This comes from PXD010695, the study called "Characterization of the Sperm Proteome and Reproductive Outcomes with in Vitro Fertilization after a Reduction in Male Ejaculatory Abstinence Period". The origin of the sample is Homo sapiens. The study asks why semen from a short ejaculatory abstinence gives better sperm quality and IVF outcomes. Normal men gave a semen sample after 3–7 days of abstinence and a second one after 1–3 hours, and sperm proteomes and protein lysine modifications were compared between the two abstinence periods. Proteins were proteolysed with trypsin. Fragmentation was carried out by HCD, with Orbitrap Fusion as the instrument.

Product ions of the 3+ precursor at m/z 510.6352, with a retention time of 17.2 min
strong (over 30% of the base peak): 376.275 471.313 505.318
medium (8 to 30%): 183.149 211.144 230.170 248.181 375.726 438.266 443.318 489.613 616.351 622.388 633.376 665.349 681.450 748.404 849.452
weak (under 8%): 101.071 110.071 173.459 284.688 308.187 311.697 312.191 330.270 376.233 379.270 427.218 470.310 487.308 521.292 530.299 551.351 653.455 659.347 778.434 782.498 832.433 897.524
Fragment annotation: 101.071 Imm-Q, 183.149 internal PL-CO, 211.144 internal PL, 230.170 whole tag, 284.688 b3^2+, 308.187 y3-H2O^2+, 312.191 internal PLT, 376.275 y1, 427.218 internal PLTD, 443.318 a2, 471.313 b2, 487.308 y2-H2O, 505.318 y2, 521.292 y7-H2O^2+, 530.299 y7^2+, 616.351 y3-NH3, 633.376 y3, 653.455 a4, 681.450 b4, 748.404 y4, 782.498 b5, 832.433 y5-NH3, 849.452 y5, 897.524 b6
Proposed sequence: (ac)-AK(tmt)PLTDQEK(tmt) 0.99
Mods: acetylation on the N-terminus, a TMT 6/10/11-plex tag on K2 and a TMT 6/10/11-plex tag on K9 | Molecular formula: C62[13C]8H118N14[15N]2O21 | Theoretical neutral mass: 1528.8867 Da | Error: -1.9 ppm | Matched intensity: 74% | Cleavages seen: 7 of 8 | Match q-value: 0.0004 | Protein: Glycogen phosphorylase, liver form (PYGL, P06737) | Protein's organism: Homo sapiens | Residues whose order the peaks leave open: A1-K2
Looks chimeric with: (tmt)-AHIAQLC(cam)EK(tmt), 3+, precursor 509.96. Ions: 438.266 b2, 551.351 b3, 622.388 b4, 665.349 y3, 778.434 y4